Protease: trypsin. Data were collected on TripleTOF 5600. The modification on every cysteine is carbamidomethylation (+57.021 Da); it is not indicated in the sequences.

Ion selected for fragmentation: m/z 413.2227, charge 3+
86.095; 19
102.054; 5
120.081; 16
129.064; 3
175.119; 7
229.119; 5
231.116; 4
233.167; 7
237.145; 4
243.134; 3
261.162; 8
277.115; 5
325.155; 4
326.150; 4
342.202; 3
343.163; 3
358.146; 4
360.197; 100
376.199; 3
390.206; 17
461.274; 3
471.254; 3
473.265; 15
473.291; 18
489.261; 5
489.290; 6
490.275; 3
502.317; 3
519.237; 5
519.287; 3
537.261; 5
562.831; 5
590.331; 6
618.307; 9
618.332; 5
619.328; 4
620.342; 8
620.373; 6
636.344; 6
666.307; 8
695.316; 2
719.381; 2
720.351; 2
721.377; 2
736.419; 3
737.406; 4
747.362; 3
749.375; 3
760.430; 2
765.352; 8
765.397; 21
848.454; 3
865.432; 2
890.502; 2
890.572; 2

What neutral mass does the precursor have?
Computed: 1236.646 Da. Method: (m/z − 1.00728) × 3.

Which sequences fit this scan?
FLEVEFLGQR
Certainty: confident, 99%

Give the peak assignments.
175.119 (y1 +R), 360.197 (y3 +GQ), 473.291 (y4 +L), 237.145 (y4++), 620.342 (y5 +F), 848.454 (y7 +VE), 489.261 (y8++ +E), 261.162 (b2 +FL), 390.206 (b3 +E), 618.307 (b5 +VE), 765.397 (b6 +F), 471.254 (b4-H2O), 747.362 (b6-H2O), 233.167 (a2), 229.119 (int. EV), 243.134 (int. LE), 342.202 (int. LEV), 86.095 (imm(L/I)), 102.054 (imm(E)), 120.081 (imm(F))